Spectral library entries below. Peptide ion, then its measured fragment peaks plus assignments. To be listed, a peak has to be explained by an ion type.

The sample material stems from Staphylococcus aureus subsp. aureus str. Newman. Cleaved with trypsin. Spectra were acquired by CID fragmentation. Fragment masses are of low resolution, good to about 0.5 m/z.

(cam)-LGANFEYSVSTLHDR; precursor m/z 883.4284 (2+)
290.21;0.05 y2
299.20;0.07 b3
413.24;0.15 b4
427.12;0.23 y3
540.29;0.22 y4
543.35;0.05 b5-NH3
560.22;0.28 b5
641.36;0.22 y5
661.29;0.09 a6
689.40;0.29 b6
690.27;0.07 b6 isotope
728.40;1.00 y6
729.41;0.21 y6 isotope
734.57;0.12 y12 2+
769.83;0.17 y13 2+
789.63;0.11 y14-H2O 2+
798.54;0.35 y14 2+
827.47;0.25 y7
828.59;0.06 y7 isotope
835.44;0.27 b7-NH3
836.51;0.05 b7-NH3 isotope
852.40;0.34 b7
853.24;0.14 b7 isotope
896.55;0.08 y8-H2O
914.49;0.85 y8
915.60;0.20 y8 isotope
921.40;0.12 b8-H2O
939.41;0.07 b8
1020.44;0.38 b9-H2O
1038.60;0.05 b9
1077.56;0.92 y9
1078.65;0.27 y9 isotope
1108.57;0.05 b10-NH3
1206.64;0.59 y10
1207.71;0.32 y10 isotope
1321.68;0.06 b12-H2O
1335.74;0.05 y11-H2O
1353.72;0.25 y11
1354.87;0.10 y11 isotope
1467.78;0.19 y12
1468.84;0.09 y12 isotope
1476.85;0.07 b13
1477.82;0.06 b13 isotope
1538.79;0.07 y13
1591.76;0.09 b14
1592.88;0.07 b14 isotope
1595.87;0.06 y14
Match confidence: fairly confident, 90%

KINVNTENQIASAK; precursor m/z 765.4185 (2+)
305.29;0.17 y3
358.25;0.09 y4-H2O
376.31;0.26 y4
438.35;0.10 b4-NH3
455.30;0.21 b4
489.45;0.11 y5
552.37;0.13 b5-NH3
731.41;0.31 y7
732.48;0.09 y7 isotope
756.73;1.00 precursor-H2O 2+
860.53;0.23 y8
896.51;0.11 b8-NH3
913.51;0.09 b8
961.60;0.37 y9
962.65;0.25 y9 isotope
1075.57;0.75 y10
1076.62;0.38 y10 isotope
1136.61;0.12 b10-H2O
1154.72;0.33 b10
1155.88;0.13 b10 isotope
1174.73;0.25 y11
1175.74;0.18 y11 isotope
1225.70;0.24 b11
1226.67;0.15 b11 isotope
1288.66;0.74 y12
1289.73;0.31 y12 isotope
1401.73;0.31 y13
Match confidence: confident, 99%

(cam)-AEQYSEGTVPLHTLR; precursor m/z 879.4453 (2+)
288.30;0.01 y2
386.22;0.09 b3
389.29;0.04 y3
526.39;0.08 y4
527.32;0.02 y4 isotope
549.20;0.14 b4
550.34;0.03 b4 isotope
618.29;0.03 b5-H2O
636.47;0.04 b5
639.47;0.01 y5
718.58;0.05 y6-H2O
736.49;1.00 y6
737.48;0.24 y6 isotope
747.36;0.09 b6-H2O
750.93;0.07 y13 2+
765.33;0.05 b6
822.48;0.03 b7
835.58;0.17 y7
836.71;0.02 y7 isotope
870.67;0.14 precursor-H2O 2+
905.40;0.26 b8-H2O
923.51;0.04 b8
924.35;0.01 b8 isotope
936.72;0.06 y8
937.62;0.01 y8 isotope
993.70;0.29 y9
994.76;0.11 y9 isotope
1004.57;0.18 b9-H2O
1122.78;0.10 y10
1123.75;0.03 y10 isotope
1191.73;0.03 y11-H2O
1209.78;0.17 y11
1210.76;0.10 y11 isotope
1355.75;0.02 y12-NH3
1369.77;0.05 b12
1370.68;0.02 b12 isotope
1372.74;0.08 y12
1373.81;0.05 y12 isotope
1470.73;0.02 b13
1471.74;0.01 b13 isotope
1500.97;0.04 y13
1501.93;0.03 y13 isotope
1583.76;0.03 b14
1584.85;0.02 b14 isotope
Match confidence: fairly confident, 85%